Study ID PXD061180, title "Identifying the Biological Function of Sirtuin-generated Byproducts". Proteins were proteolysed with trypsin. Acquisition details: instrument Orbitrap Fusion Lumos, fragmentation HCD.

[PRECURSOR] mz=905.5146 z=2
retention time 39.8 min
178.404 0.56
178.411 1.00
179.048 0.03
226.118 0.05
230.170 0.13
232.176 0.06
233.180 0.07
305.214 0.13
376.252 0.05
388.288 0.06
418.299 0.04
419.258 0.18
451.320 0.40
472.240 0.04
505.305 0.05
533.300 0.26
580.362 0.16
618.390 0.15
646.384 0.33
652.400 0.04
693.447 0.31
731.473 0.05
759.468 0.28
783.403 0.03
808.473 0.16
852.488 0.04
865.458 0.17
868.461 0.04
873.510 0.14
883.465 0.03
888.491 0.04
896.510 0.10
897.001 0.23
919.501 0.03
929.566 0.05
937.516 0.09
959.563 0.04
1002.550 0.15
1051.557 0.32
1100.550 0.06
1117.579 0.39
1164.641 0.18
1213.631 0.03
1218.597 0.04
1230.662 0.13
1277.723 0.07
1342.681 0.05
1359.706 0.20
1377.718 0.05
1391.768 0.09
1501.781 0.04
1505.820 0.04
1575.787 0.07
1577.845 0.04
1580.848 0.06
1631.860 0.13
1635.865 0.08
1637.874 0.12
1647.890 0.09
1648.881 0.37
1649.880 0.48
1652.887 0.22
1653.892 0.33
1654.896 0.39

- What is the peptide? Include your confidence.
  (tmtpro)-NNLLNEDLEK(tmtpro) (confidence 0.99)

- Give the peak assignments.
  {"305.21": "whole tag", "419.26": "b1+", "451.32": "y1+", "505.31": "a2+", "533.30": "b2+", "580.36": "y2+", "618.39": "a3+", "646.38": "b3+", "693.45": "y3+", "731.47": "a4+", "759.47": "b4+", "808.47": "y4+", "873.51": "b5+", "896.51": "precursor-H2O++", "897.00": "precursor-NH3++", "919.50": "y5-H2O+", "937.52": "y5+", "1002.55": "b6+", "1051.56": "y6+", "1100.55": "b7-NH3+", "1117.58": "b7+", "1164.64": "y7+", "1213.63": "b8-NH3+", "1230.66": "b8+", "1277.72": "y8+", "1342.68": "b9-NH3+", "1359.71": "b9+", "1391.77": "y9+"}

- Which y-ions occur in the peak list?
  y1, y2, y3, y4, y5, y6, y7, y8 and y9.

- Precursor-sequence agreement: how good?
  The error is +1.0 ppm, given a calculated m/z of 905.5137.

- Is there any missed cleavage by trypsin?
  No missed cleavages.

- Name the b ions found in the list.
  b1, b2, b3, b4, b5, b6, b7, b8 and b9.